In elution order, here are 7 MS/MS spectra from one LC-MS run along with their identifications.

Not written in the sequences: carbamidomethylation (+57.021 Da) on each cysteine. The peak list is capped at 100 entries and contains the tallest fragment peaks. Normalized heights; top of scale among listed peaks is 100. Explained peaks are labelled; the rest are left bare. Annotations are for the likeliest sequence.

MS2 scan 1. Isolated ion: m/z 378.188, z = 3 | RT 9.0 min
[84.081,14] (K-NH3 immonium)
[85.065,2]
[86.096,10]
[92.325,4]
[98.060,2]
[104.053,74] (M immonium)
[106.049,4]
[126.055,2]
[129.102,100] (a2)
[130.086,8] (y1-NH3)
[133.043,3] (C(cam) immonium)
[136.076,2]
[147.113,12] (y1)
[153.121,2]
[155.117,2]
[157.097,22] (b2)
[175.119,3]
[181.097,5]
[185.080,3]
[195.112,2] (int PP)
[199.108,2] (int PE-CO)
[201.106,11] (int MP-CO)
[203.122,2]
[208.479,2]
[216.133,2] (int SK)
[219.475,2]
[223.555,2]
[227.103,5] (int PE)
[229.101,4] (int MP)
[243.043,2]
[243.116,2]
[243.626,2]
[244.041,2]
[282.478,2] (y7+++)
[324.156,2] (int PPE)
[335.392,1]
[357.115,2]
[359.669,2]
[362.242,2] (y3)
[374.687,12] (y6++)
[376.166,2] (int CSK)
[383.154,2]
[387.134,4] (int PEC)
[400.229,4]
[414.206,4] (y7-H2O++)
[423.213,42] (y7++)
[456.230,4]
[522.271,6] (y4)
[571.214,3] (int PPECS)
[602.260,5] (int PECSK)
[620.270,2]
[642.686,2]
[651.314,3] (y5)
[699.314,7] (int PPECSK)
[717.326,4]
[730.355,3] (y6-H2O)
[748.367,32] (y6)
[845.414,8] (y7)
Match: GVMPPECSKK 99%
Calculated monoisotopic mass: 1131.5417 Da
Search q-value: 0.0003

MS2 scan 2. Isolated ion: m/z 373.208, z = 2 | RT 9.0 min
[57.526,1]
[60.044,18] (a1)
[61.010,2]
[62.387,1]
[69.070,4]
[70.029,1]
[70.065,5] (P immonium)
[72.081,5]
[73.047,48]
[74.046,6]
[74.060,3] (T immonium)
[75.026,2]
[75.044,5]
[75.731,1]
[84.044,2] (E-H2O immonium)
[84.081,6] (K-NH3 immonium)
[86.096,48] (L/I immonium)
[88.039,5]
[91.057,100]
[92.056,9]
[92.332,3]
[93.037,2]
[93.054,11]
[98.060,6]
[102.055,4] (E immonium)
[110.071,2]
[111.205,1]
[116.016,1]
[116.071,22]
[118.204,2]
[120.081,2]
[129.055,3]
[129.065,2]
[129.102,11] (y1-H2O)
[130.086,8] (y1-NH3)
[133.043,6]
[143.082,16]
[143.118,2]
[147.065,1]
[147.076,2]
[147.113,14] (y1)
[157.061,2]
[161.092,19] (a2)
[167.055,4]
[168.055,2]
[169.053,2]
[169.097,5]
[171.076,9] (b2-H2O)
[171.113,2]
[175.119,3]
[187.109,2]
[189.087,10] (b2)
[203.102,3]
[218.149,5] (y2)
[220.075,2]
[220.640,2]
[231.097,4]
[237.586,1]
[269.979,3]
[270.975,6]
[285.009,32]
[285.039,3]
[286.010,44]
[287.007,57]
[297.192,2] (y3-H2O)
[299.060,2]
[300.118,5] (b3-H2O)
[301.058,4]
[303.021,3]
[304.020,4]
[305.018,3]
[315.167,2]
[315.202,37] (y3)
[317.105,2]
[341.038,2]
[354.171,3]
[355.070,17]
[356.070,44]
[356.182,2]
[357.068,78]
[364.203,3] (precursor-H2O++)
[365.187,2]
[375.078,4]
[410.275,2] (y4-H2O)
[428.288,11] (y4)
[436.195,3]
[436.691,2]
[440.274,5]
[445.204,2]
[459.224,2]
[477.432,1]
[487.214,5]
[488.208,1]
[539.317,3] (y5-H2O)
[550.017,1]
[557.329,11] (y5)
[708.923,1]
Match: STELPAK 99%
Calculated monoisotopic mass: 744.4018 Da
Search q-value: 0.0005

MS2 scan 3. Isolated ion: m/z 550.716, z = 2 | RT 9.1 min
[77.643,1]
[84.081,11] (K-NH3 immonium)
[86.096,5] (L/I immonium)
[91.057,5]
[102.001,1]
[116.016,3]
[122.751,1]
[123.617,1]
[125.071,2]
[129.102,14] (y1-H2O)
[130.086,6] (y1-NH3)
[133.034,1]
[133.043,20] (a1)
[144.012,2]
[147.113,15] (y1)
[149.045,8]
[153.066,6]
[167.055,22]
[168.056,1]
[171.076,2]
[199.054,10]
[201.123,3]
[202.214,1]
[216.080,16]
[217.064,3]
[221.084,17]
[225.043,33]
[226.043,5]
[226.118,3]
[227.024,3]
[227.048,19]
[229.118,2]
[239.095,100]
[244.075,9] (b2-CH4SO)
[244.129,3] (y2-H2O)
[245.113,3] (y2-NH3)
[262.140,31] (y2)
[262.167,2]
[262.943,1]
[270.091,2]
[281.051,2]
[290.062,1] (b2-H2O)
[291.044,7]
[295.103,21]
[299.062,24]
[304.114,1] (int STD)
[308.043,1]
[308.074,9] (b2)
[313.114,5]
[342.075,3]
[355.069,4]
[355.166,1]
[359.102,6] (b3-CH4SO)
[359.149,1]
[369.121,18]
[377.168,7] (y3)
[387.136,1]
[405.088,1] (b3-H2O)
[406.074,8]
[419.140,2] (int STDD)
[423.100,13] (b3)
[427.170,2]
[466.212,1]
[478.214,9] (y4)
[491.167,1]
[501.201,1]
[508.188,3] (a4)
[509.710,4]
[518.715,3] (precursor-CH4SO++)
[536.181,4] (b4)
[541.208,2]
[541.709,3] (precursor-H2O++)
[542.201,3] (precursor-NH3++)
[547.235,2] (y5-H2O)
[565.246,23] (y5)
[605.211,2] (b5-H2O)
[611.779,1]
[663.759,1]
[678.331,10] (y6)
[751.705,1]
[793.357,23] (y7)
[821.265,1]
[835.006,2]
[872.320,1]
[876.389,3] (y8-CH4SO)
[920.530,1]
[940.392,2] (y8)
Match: CM[+15.9949]DLSTDDK 99%
Calculated monoisotopic mass: 1099.4162 Da
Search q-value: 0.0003

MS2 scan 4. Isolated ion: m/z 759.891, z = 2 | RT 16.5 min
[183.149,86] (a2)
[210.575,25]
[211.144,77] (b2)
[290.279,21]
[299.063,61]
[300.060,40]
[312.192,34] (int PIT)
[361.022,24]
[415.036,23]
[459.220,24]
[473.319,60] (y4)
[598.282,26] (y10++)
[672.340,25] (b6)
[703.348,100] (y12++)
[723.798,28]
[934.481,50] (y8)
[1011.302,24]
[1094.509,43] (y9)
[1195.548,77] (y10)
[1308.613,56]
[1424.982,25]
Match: IPITCSCVDGIRK 99%
Calculated monoisotopic mass: 1517.7694 Da
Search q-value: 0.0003

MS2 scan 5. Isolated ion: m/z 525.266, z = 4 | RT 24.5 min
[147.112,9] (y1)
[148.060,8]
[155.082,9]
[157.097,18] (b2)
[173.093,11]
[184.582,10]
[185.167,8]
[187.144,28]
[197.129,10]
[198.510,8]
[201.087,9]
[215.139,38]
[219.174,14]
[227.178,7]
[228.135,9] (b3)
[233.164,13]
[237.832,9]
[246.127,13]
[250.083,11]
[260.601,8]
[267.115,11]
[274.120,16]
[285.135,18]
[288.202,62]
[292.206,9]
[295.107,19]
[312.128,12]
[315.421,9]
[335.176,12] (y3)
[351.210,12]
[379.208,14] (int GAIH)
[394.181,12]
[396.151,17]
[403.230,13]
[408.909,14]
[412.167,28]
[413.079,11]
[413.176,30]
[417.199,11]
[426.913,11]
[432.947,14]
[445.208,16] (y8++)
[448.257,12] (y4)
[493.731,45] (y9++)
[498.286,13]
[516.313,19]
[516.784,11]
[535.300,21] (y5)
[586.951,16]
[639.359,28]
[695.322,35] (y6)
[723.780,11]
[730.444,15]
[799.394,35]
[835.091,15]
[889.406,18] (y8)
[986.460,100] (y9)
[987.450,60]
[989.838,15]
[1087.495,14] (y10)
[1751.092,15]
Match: VGAIHFLCLTPGHCSLGMK 99%
Calculated monoisotopic mass: 2097.0322 Da
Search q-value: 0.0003

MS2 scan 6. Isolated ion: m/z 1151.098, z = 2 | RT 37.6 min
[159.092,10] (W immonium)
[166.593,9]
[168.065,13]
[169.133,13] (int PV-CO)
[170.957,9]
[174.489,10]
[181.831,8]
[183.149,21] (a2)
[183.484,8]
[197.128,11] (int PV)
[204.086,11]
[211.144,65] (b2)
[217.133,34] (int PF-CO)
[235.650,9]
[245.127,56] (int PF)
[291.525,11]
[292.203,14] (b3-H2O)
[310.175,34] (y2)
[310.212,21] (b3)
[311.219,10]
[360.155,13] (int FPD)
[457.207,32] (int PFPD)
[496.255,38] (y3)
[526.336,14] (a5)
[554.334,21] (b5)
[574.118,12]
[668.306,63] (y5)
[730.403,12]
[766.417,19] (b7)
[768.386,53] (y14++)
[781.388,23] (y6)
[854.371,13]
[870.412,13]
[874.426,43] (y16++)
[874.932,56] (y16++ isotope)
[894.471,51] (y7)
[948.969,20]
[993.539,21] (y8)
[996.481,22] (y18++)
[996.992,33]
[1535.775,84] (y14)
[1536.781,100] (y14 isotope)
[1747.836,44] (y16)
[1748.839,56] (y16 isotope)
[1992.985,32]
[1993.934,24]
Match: IPVPFPDPAGDTTVLIGDWYK 99%
Calculated monoisotopic mass: 2300.1729 Da
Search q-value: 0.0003

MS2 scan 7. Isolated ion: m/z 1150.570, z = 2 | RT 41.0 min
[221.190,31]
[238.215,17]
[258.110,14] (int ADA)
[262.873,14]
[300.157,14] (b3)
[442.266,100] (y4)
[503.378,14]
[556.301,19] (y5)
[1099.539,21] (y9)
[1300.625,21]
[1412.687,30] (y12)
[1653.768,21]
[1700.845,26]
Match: LADAMVTWIEAWDELNPPTK 90%
Calculated monoisotopic mass: 2299.1195 Da
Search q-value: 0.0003

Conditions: Apoplastic fluid or o-chlorophenol-extracted culture medium proteins (or gel pieces) reduced with TCEP, alkylated, Lys-C/trypsin digested, C18 desalted; flagellin digests extracted without trypsin. Nano-LC C18, Q Exactive DDA, HCD top10. Recorded for this sample: organism: Arabidopsis thaliana; strain: Columbia; material: native 2D gel piece of submerged culture medium; genotype: wild type; medium: B5 liquid medium with 1% sucrose; extract: in-gel Lys-C/trypsin digest. Protease for the digest: trypsin. Spectra from Q Exactive, fragmentation method HCD.